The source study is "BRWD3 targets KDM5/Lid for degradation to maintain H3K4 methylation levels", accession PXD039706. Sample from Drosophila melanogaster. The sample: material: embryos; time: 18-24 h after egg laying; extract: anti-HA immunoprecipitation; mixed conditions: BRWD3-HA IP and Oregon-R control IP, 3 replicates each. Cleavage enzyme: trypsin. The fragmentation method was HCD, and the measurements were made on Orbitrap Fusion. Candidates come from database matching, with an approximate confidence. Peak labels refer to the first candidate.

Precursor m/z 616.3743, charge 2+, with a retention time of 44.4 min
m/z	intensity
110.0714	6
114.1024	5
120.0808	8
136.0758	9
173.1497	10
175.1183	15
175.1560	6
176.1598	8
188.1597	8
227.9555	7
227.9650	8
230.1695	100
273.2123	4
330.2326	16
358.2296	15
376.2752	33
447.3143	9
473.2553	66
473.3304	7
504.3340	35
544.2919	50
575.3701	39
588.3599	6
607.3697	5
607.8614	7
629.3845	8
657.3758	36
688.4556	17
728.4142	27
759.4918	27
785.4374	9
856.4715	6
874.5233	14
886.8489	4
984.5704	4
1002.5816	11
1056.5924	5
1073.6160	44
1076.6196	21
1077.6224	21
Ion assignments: 230.1695 = intact tag; 330.2326 = a1; 358.2296 = b1; 376.2752 = y1; 447.3143 = y2; 473.2553 = b2; 504.3340 = y3; 544.2919 = b3; 575.3701 = y4; 607.3697 = precursor-H2O^2+; 607.8614 = precursor-NH3^2+; 629.3845 = a4; 657.3758 = b4; 688.4556 = y5; 728.4142 = b5; 759.4918 = y6; 785.4374 = b6; 856.4715 = b7; 874.5233 = y7
Putative IDs:
1. (tmt)-QDALAGAK(tmt), very strong
Modified residues: a TMT 6/10/11-plex tag on the N-terminus and a TMT 6/10/11-plex tag on K8
Elemental formula: C48[13C]8H96N12[15N]2O16
Calculated mass: 1230.7338 Da
Error: +0.2 ppm
Matched intensity: 71%
Backbone bonds with an ion: 7 of 7
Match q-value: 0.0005
Protein match: Karst, isoform E (kst, A8JNJ6)
Protein's organism: Drosophila melanogaster
Measured neutral mass: 1230.734 Da